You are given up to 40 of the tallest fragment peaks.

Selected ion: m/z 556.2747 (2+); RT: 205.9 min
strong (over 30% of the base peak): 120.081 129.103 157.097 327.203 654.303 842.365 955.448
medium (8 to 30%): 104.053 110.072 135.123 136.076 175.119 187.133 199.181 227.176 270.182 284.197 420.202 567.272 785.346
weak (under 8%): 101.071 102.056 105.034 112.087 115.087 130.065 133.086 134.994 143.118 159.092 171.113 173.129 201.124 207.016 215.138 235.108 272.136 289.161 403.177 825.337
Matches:
1. [+43.0058]-LLGMSFMNR (0.99)
Modifications: carbamylation on the N-terminus; Cleavages seen: 8 of 8; Protein match: Leucyl-cystinyl aminopeptidase (LNPEP, Q9UIQ6); Residues: 76-84; Protein's organism: Homo sapiens; Residues the ladder does not order: none
Fragment ions:
104.053,M immonium
112.087,R-NH3 immonium
120.081,F immonium
129.103,a1
143.118,int. LG-CO
157.097,b1
171.113,int. LG
175.119,y1
235.108,int. SF
270.182,b2
272.136,y2-NH3
289.161,y2
327.203,b3
403.177,y3-NH3
420.202,y3
567.272,y4
654.303,y5
785.346,y6
825.337,y7-NH3
842.365,y7
955.448,y8

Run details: The biological material was derived from Homo sapiens. Proteins were digested with trypsin. Fragmentation: HCD.